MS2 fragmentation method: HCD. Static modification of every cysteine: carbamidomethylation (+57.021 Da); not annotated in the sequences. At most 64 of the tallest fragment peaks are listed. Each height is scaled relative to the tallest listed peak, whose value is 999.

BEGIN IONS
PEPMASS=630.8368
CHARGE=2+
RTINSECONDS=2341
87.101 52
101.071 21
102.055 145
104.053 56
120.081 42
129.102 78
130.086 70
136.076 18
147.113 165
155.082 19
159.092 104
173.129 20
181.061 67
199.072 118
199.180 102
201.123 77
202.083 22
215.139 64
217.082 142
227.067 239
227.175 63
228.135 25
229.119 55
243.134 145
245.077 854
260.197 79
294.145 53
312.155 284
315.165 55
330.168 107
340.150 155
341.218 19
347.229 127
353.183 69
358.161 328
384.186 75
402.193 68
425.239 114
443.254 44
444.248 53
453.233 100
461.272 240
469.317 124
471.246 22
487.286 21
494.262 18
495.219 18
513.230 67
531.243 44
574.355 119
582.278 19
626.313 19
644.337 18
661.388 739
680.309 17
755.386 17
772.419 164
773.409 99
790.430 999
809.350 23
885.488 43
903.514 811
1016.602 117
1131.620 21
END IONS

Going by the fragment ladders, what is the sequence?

For the precursor at m/z 630.8368 in charge state 2+, the neutral mass is 1259.659 Da.

y-ion series, C-terminus onward, starting at 19.018 (water plus a proton):
y1 147.113: +128.095 = K
y2 260.197: +113.084 = L/I
y3 347.229: +87.032 = S
y4 461.272: +114.043 = N
y5 574.355: +113.083 = L/I
y6 661.388: +87.033 = S
y7 790.430: +129.042 = E
y8 903.514: +113.084 = L/I
y9 1016.602: +113.088 = L/I
y10 1131.620: +115.018 = D
From the last y ion to the intact peptide (MH+): 129.05 = E

The b-ion series, read from the N-terminus, with a start of 1.007 (one proton):
b2 245.077: +244.070 = a gap that fits D + E, or M(+15.99) + P (order open)
b3 358.161: +113.084 = L/I
b4 471.246: +113.085 = L/I

EDILESINSIK, calculated mass 1259.661 Da, is the peptide that was matched. The masses do not tell L from I, so that choice is not read from the ladders.

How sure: confident
Peak identities: y7 at 790.430, b2 at 245.077, y8 at 903.514, y6 at 661.388, b3 at 358.161, y4 at 461.272, b2-H2O at 227.067, y1 at 147.113, y7-H2O at 772.419, b3-H2O at 340.150, a1 at 102.055, LE internal at 243.134, a2 at 217.082, y3 at 347.229, y5 at 574.355, y9 at 1016.602, a3 at 330.168, IL-CO internal at 199.180, b4-H2O at 453.233, y7-NH3 at 773.409, y2 at 260.197, y1-H2O at 129.102, SI internal at 201.123, y1-NH3 at 130.086, LE-CO internal at 215.139, IL internal at 227.175, DI internal at 229.119, SIN internal at 315.165, y4-NH3 at 444.248, IN internal at 228.135, b4 at 471.246, NS internal at 202.083, y10 at 1131.620, SI-CO internal at 173.129, b5-H2O at 582.278